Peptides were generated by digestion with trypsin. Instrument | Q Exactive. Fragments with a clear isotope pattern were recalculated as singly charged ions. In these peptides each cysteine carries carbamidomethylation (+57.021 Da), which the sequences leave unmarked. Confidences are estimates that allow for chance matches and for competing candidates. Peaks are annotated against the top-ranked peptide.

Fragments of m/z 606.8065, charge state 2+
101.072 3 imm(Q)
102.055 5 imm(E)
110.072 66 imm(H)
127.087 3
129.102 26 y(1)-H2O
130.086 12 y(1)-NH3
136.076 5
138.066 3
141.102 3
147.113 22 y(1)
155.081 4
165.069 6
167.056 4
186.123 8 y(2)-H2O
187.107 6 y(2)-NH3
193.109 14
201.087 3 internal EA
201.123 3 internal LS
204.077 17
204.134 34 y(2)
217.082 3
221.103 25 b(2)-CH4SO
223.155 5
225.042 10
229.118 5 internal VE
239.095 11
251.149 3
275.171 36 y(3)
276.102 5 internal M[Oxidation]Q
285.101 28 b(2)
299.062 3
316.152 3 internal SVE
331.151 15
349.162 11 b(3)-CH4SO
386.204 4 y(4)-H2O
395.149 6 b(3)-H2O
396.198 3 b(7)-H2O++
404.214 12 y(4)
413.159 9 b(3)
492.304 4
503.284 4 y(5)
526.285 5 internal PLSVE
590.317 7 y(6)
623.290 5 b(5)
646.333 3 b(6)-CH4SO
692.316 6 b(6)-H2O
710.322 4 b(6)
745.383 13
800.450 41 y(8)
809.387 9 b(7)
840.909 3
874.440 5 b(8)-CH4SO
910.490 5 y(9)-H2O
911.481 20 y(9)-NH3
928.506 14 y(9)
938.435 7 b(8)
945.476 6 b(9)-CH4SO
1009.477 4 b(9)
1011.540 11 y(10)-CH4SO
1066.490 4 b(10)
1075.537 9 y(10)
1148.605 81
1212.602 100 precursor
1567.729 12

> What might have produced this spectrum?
{"HM[Oxidation]QPLSVEAGK": "99%"}

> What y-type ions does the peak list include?
y1, y2, y3, y4, y5, y6, y8, y9 and y10.

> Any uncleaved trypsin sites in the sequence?
None present.

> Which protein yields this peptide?
Titin isoform X1 (ttn.2, A0AC58GHF7), residues 2955 to 2965 (other genes whose proteins hold it: 1).